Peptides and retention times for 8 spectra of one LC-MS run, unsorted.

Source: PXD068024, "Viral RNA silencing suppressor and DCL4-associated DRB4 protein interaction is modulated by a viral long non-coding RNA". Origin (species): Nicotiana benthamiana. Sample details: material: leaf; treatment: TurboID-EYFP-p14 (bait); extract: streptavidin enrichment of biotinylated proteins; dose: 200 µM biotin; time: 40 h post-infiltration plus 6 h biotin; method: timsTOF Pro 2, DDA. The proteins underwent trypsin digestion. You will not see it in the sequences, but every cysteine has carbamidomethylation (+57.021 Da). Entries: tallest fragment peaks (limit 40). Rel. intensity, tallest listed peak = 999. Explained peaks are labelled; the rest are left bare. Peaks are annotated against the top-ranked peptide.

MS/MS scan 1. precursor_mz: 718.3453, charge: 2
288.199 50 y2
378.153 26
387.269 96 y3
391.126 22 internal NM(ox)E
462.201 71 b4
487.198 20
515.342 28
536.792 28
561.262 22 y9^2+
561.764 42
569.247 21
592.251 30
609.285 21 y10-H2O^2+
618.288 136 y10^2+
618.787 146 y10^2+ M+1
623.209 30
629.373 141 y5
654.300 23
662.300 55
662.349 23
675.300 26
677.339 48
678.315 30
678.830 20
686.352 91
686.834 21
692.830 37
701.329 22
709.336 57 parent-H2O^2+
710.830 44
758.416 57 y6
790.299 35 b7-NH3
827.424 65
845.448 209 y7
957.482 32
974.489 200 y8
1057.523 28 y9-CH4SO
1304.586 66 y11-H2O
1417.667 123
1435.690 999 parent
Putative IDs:
#1 LSNM(ox)ESENQVLR - high, 99%
Eluted at 11.4 min

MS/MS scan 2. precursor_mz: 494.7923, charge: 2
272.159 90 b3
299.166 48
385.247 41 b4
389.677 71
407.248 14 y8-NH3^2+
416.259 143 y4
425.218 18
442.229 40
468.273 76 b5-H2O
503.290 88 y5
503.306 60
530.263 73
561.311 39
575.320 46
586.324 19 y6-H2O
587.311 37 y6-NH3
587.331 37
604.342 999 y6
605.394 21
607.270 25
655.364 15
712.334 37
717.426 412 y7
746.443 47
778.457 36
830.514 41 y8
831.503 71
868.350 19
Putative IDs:
#1 SALITSAGLR - high, 99%
Eluted at 19.8 min

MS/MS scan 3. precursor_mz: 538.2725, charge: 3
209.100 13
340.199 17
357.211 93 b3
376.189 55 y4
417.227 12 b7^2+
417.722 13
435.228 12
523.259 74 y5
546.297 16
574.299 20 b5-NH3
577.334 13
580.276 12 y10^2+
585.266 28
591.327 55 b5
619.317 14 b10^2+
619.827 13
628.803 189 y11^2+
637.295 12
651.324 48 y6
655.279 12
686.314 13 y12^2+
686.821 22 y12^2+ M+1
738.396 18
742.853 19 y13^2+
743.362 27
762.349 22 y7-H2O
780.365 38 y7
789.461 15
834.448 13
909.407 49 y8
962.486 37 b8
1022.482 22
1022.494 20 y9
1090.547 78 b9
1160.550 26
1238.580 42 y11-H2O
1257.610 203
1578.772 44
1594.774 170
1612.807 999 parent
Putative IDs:
#1 KLDPHLEEQFGSGR - high, 99%
Eluted at 14.9 min

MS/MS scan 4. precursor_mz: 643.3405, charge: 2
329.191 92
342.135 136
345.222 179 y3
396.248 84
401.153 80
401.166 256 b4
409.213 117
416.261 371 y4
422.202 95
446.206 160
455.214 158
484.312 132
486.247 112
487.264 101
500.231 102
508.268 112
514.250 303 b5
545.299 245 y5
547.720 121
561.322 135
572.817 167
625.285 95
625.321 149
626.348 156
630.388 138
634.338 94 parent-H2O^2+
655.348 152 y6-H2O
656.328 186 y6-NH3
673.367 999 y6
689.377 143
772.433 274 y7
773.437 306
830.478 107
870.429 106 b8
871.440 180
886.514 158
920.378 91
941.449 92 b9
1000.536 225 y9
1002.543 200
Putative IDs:
#1 DGLDLVQEAIGR - high, 99%
Eluted at 37.0 min

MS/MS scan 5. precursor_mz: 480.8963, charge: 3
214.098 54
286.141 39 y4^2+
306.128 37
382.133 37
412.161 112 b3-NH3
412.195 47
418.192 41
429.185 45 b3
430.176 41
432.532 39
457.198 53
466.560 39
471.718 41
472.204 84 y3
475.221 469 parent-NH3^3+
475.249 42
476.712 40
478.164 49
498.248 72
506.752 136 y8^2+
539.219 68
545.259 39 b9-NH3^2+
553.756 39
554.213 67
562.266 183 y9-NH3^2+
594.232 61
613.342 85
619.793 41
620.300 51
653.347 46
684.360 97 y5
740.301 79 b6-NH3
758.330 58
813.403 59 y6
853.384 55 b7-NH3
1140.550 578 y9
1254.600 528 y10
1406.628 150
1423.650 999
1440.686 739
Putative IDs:
#1 WNQQAELVHCR - high, 99%
Eluted at 11.3 min

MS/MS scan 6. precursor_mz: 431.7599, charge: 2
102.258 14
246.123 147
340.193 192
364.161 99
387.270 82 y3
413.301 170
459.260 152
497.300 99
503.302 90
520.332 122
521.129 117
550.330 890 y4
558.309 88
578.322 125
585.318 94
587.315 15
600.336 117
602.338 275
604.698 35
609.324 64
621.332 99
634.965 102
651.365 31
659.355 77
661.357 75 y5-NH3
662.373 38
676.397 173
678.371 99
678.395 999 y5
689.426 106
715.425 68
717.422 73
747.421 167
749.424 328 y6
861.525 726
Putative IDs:
#1 LAQYVLR - fairly high, 95%
Eluted at 17.0 min

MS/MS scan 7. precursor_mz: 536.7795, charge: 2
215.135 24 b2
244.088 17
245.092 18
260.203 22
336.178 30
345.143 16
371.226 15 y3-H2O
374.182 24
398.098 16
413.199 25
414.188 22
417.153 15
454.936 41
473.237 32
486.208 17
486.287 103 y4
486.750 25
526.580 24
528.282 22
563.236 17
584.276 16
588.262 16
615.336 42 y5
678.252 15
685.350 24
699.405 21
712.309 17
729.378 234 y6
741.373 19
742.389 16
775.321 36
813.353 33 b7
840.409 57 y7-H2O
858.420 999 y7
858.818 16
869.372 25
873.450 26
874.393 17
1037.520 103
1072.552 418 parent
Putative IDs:
#1 TIENEPEIK - high, 99%
Eluted at 11.3 min

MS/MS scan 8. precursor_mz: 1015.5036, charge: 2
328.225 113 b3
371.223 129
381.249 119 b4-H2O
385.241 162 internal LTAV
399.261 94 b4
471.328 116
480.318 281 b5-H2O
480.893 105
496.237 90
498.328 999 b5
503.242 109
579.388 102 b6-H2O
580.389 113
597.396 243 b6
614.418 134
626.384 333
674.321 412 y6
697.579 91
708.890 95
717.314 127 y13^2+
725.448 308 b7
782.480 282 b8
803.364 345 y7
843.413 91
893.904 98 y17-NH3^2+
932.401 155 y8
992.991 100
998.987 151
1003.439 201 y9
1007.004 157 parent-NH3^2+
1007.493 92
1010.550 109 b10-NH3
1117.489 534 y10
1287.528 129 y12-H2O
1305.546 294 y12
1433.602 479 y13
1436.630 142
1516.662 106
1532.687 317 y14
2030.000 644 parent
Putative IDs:
#1 ILTAVVQGMNAEEGNNDVR - high, 99%
Eluted at 25.8 min